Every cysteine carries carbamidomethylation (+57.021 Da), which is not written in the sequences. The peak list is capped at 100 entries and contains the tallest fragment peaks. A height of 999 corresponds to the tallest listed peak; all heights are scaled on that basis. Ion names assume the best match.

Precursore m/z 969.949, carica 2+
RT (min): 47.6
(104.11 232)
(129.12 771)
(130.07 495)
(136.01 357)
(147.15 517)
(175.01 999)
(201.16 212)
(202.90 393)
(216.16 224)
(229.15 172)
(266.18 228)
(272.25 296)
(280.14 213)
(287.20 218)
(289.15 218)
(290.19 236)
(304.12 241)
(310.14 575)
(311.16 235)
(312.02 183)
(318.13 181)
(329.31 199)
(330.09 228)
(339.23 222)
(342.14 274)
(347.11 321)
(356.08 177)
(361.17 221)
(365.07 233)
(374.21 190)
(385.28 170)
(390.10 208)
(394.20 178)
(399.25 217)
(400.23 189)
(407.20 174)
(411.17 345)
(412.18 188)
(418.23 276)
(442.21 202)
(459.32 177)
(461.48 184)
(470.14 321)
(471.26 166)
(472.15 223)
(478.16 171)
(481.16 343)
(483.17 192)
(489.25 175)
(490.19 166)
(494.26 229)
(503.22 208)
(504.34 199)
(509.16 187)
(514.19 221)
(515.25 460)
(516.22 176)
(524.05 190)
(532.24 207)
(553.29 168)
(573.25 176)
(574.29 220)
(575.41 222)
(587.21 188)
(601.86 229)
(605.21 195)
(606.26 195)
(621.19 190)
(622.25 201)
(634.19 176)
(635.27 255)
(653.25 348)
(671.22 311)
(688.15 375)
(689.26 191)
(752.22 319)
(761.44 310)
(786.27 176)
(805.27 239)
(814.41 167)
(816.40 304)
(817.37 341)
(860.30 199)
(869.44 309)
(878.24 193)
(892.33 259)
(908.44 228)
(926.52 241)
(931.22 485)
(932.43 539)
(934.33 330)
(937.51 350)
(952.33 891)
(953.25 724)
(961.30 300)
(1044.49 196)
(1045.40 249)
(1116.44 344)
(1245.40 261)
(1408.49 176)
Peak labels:
- 175.01: a2
- 129.12: y1-H2O
- 310.14: y2
- 147.15: y1
- 931.22: y7
- 202.90: b2
- 688.15: y5
- 136.01: immonium Y
- 411.17: y3
- 347.11: b4
- 761.44: y12(2+)
- 816.40: y6
- 961.30: p-H2O(2+)
- 418.23: b5
- 290.19: b3
- 514.19: b6-H2O
- 574.29: y4
- 390.10: a5
- 532.24: b6
- 1044.49: y8
- 878.24: b9-NH3
- 689.26: y5 iso1
- 394.20: y3-NH3
Ranking:
  MASGANYEAIDKNYTYK (almost certain)
Formula: C85H127N21O29S | Calculated mass: 1937.8829 Da | Intensity explained: 30% | Measured neutral mass: 1937.883 Da

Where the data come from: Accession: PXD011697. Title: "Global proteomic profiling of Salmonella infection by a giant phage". The sample material stems from Salmonella phage SPN3US. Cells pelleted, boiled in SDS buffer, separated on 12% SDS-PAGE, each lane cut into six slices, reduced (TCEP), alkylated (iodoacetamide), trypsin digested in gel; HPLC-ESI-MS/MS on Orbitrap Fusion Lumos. Experimental condition: material: cells; medium: M9CA medium with glucose. enzyme=trypsin. MS/MS acquired on Orbitrap Fusion Lumos. Low-resolution MS/MS; allow 0.5 m/z on fragment masses.